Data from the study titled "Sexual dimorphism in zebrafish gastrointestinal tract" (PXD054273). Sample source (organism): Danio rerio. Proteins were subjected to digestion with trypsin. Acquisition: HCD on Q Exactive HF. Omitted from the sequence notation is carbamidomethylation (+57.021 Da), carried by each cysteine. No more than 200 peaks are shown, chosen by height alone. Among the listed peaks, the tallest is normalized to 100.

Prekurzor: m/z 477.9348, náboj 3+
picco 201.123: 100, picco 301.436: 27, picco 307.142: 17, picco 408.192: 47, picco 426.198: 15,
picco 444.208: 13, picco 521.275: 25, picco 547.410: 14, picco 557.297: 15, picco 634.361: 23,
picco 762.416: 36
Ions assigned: 307.142 -> y2, 408.192 -> y3, 521.275 -> y4, 634.361 -> y5, 762.416 -> y7, 444.208 -> b5, 557.297 -> b6, 426.198 -> b5-H2O, 201.123 -> a2
Sequences that fit: {"DIASGLIGALLTCK": 0.99}
Formula: C62H110N16O20S
Monoisotopic mass: 1430.7803 Da
Mass error: +1.6 ppm
Explained intensity: 88%
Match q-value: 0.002
Protein match: ferroxidase (hephl1a, X1WD76)
Protein positions: 191-204
Protein's organism: Danio rerio
Stretches of unproven order: D1-G5, G8-A9, C13-K14